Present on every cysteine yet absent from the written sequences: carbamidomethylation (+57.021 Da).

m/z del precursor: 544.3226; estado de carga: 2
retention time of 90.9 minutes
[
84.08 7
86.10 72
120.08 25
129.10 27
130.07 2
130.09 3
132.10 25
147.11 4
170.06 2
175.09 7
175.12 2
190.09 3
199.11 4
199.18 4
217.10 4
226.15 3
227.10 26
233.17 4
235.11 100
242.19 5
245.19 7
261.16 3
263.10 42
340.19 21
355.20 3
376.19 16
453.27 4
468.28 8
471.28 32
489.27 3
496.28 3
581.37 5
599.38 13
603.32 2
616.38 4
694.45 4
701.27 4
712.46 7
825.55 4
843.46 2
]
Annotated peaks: a2 = 235.11; immonium L/I = 86.10; b2 = 263.10; y4 = 471.28; internal-PE = 227.10; immonium F = 120.08; y1 = 132.10; internal-PEI = 340.19; b3 = 376.19; y5 = 599.38; internal-LKPE = 468.28; immonium K-NH3 = 84.08; y6 = 712.46; y2 = 245.19; y5-H2O = 581.37; internal-LK = 242.19; internal-PE-CO = 199.11; y6-H2O = 694.45; internal-FL-CO = 233.17; y7 = 825.55; y4-H2O = 453.27; internal-KPE = 355.20; b4 = 489.27; internal-FL = 261.16; internal-KP = 226.15; b7 = 843.46
Proposed peptide: DFLLKPEIL
Estimated confidence: 0.50
Next best: DFLLKPELL (0.50)
The I/L forms fit the peaks equally well.
Measured neutral mass: 1086.631 Da

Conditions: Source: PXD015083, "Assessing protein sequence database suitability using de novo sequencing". The study evaluates automated de novo peptide sequencing as a way to judge whether tandem mass spectra contain peptide spectra and whether a protein sequence database suits a sample from unsequenced species or mixed communities. Various samples were analysed, including human cells, nematodes, insects, cave bear bone, fish hydrogel and glacial silt; this run is the ampullae of Lorenzini hydrogel from a little skate. Sample conditions: organism: Leucoraja erinacea (little skate); material: ampullae of Lorenzini hydrogel; extract: tryptic digest, MCX solid phase extraction. Protease used: trypsin. Fragmentation mode: HCD.